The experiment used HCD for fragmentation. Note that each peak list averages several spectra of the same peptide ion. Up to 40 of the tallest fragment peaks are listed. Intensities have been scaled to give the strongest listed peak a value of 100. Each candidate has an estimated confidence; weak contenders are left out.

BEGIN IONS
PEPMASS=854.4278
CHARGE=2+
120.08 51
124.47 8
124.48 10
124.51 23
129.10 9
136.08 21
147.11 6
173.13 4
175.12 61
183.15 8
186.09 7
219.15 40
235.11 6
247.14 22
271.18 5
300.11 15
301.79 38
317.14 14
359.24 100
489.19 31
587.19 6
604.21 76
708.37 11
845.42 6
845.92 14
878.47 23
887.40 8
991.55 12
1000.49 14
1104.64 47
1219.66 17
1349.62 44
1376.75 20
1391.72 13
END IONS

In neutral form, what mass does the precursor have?
(m/z − 1.00728) × 2 = 1706.841 Da.

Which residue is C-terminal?
Arginine (R)

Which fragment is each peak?
- 175.12: y(1)
- 359.24: y(3)
- 708.37: y(6)
- 878.47: y(8)
- 991.55: y(9)
- 1104.64: y(10)
- 1219.66: y(11)
- 1391.72: y(13)
- 317.14: b(2)
- 489.19: b(4)
- 604.21: b(5)
- 887.40: b(8)
- 1000.49: b(9)
- 1349.62: b(12)
- 271.18: y(2)-NH3
- 300.11: b(2)-NH3
- 587.19: b(5)-NH3
- 845.42: precursor-H2O++
- 845.92: precursor-NH3++
- 235.11: internal-YA
- 136.08: immonium Y

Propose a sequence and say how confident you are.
{"C(cam)RGDDLLGIYADAIR": "near certain"}

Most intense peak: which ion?
m/z 359.24 is labelled y(3), which refers to the last 3 residues (AIR), charge 1+.

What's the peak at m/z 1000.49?
m/z 1000.49 is due to b(9), that is, the first 9 residues (CRGDDLLGI), charge 1+.

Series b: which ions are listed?
b2, b4, b5, b8, b9 and b12.